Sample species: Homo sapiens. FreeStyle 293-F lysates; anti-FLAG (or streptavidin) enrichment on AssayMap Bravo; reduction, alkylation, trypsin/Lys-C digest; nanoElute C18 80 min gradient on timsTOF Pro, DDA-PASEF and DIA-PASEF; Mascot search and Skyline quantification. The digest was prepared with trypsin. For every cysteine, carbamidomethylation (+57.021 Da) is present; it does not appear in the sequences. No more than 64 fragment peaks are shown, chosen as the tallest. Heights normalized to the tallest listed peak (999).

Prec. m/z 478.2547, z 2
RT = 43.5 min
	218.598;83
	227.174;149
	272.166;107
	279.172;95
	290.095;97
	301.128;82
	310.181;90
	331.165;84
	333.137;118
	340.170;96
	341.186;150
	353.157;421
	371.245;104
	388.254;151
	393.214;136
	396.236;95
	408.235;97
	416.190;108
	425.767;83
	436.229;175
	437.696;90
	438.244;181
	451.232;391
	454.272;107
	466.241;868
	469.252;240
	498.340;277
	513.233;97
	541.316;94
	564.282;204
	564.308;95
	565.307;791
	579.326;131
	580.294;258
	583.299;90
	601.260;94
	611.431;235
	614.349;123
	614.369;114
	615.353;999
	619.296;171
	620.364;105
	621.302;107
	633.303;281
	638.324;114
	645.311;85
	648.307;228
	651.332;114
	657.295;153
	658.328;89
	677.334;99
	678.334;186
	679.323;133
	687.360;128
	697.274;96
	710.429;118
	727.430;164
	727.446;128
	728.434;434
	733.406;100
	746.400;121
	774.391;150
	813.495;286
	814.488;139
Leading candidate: unknown
Observed mass: 954.495 Da